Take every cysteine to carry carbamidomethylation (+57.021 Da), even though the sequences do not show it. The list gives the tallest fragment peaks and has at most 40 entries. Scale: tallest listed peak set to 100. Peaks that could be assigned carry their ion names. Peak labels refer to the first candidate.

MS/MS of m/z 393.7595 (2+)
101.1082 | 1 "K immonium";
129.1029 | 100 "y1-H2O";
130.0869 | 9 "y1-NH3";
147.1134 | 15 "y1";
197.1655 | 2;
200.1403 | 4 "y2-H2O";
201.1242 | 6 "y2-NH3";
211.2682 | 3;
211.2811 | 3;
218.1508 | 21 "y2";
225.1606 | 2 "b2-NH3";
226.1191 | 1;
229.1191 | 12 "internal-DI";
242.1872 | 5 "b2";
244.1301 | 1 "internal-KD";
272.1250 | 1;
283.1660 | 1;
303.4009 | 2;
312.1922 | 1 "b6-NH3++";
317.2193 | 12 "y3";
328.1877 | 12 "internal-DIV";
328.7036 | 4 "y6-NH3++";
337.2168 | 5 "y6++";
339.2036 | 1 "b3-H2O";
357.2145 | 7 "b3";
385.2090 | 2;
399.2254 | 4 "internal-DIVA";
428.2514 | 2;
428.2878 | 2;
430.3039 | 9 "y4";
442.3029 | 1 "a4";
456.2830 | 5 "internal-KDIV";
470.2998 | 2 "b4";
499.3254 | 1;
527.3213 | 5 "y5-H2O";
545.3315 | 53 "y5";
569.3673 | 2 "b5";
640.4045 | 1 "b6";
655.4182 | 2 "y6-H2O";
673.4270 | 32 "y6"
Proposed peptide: LKDIVAK
How sure: 99%
Formula: C36H67N9O10 | Explained intensity: 94% | Taxon: Drosophila melanogaster

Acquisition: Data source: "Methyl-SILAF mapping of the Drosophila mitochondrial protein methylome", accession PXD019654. Origin (species): Drosophila melanogaster. The peptides result from digestion with trypsin. Precursors were fragmented using HCD.